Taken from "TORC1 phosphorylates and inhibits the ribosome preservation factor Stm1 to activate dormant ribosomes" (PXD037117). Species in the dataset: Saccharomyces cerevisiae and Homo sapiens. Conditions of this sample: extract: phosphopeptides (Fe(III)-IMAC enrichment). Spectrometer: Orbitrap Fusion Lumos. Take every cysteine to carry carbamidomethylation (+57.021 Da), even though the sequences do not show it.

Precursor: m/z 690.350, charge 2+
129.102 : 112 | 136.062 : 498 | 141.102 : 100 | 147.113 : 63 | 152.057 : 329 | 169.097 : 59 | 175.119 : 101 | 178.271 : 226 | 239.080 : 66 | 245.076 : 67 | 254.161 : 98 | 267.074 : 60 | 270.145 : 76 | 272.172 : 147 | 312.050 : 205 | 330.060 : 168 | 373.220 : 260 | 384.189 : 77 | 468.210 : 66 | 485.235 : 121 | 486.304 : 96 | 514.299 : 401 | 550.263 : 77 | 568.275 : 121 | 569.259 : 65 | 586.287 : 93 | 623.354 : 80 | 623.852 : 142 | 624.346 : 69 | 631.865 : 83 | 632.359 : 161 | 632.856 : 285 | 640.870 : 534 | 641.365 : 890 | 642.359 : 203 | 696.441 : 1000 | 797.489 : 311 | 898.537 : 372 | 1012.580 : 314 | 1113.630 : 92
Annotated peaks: y1 (175.119) | y2 (272.172) | y3 (373.220) | y4 (486.304) | y6 (696.441) | y7 (797.489) | y8 (898.537) | y9 (1012.580) | y10 (1113.630) | b2 (267.074) | y2-18 (254.161) | b2-98 (169.097) | b3-98 (270.145) | b4-98 (384.189) | b5-98 (485.235) | b6-98 (586.287) | a2 (239.080) | parent-98^2+ (641.365)
Best match: S[Phospho]VTNTTPLLTPR - 99%
Mods: phosphorylation on S1
Theoretical neutral mass: 1378.6857 Da
Matched intensity: 51%
Backbone bonds with an ion: 9 of 11
Observed mass: 1378.685 Da
Order not shown by the fragments: S1-V2, P7-L8